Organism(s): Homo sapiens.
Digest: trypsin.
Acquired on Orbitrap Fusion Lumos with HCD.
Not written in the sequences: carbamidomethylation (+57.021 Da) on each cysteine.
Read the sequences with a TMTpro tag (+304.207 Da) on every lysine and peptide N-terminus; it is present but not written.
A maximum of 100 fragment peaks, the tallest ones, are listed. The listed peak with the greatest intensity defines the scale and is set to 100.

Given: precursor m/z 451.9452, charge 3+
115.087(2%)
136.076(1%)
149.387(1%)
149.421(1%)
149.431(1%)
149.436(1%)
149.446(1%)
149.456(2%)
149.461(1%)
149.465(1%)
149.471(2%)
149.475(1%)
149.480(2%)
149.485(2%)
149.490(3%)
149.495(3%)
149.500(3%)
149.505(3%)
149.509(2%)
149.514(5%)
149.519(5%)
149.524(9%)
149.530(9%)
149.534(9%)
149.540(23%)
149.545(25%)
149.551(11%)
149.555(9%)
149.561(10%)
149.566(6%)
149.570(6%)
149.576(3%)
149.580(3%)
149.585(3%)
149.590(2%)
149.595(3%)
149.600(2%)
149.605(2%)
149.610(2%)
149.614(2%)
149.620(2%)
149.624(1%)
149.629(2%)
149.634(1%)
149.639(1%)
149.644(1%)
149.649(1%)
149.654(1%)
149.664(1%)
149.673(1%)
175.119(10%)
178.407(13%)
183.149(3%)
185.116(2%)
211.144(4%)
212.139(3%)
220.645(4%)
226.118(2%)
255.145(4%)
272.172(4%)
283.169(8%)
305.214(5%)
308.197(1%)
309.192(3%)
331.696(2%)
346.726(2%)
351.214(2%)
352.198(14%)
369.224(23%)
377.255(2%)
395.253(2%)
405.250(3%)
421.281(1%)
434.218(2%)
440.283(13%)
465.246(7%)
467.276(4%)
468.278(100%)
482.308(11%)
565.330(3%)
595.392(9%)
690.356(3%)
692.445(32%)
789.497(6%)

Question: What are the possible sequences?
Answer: YPPPLIPPR
How sure: firm, 99%
Next best: nothing close

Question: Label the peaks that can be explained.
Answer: 136.076 (immonium Y), 175.119 (y1), 183.149 (PL-28 internal), 185.116 (y3^2+), 211.144 (PL internal), 255.145 (y2-17), 272.172 (y2), 305.214 (whole tag), 308.197 (PPL internal), 346.726 (y6^2+), 351.214 (y3-18), 352.198 (y3-17), 369.224 (y3), 395.253 (y7^2+), 405.250 (PPPL internal), 421.281 (PPLI internal), 440.283 (a1), 468.278 (b1), 482.308 (y4), 565.330 (b2), 595.392 (y5), 692.445 (y6), 789.497 (y7)

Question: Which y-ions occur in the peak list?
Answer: y1, y2, y3, y4, y5, y6 and y7.

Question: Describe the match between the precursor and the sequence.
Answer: The calculated m/z is 451.9453, so the error is -0.2 ppm.

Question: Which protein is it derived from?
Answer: Beta-adrenergic receptor kinase 1 (GRK2, P25098), residues 466 to 474 (other genes whose proteins hold it: 1).